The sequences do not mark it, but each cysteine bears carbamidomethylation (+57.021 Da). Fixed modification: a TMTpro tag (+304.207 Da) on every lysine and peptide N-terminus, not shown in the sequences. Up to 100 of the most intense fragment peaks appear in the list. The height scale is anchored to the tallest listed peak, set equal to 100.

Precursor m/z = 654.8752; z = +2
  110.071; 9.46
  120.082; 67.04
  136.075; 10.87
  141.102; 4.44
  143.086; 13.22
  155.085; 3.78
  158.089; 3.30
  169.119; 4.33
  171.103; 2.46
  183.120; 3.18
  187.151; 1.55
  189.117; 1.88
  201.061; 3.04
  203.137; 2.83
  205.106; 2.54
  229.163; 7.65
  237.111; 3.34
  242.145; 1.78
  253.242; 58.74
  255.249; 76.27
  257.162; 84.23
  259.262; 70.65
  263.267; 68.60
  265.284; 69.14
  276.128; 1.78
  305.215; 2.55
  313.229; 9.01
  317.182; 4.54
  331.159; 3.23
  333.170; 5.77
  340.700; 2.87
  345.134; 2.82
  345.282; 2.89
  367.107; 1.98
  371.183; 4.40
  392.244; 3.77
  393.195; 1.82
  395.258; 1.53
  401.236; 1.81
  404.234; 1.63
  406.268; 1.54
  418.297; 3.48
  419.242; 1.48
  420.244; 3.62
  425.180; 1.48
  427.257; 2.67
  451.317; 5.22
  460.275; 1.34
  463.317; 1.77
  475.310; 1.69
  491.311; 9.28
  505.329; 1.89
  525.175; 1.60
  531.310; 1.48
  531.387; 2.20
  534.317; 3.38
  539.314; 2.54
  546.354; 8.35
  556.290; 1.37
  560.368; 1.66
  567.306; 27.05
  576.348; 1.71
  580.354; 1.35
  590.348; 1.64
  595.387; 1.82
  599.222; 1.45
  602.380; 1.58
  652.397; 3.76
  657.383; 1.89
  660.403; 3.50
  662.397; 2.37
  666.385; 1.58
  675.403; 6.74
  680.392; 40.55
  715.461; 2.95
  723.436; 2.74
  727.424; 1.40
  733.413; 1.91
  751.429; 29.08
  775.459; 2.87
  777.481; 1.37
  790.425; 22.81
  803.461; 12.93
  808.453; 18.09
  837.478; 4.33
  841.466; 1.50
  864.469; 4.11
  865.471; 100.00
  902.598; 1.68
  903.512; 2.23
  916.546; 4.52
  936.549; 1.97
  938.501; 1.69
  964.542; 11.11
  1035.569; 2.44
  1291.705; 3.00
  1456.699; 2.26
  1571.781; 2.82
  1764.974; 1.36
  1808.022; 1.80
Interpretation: DFLAGGVAAAI
P(correct): 99%
Mods: only the fixed ones; Chemical formula: C54[13C]7H98N12[15N]2O17; Error: -3.9 ppm; Bonds covered: 9 of 10; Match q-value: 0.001; Precursor neutral mass: 1307.736 Da; Specificity: one end was not made by the enzyme; Order not fixed by the main ion series: A10-I11
Matched peaks:
m/z 120.082: F immonium
m/z 203.137: y(2)
m/z 305.215: intact tag
m/z 392.244: a(1)
m/z 420.244: b(1)
m/z 539.314: a(2)
m/z 567.306: b(2)
m/z 652.397: a(3)
m/z 680.392: b(3)
m/z 723.436: a(4)
m/z 733.413: b(4)-H2O
m/z 751.429: b(4)
m/z 808.453: b(5)
m/z 837.478: a(6)
m/z 865.471: b(6)
m/z 936.549: a(7)
m/z 964.542: b(7)
m/z 1035.569: b(8)

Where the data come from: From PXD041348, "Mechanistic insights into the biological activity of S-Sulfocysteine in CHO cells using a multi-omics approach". Taxon: Cricetulus griseus. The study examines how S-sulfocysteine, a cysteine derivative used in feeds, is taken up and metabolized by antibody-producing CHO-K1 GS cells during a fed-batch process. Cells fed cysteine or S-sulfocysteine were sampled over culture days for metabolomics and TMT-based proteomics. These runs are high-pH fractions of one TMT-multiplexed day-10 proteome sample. The proteins underwent trypsin digestion. Instrument = timsTOF Pro.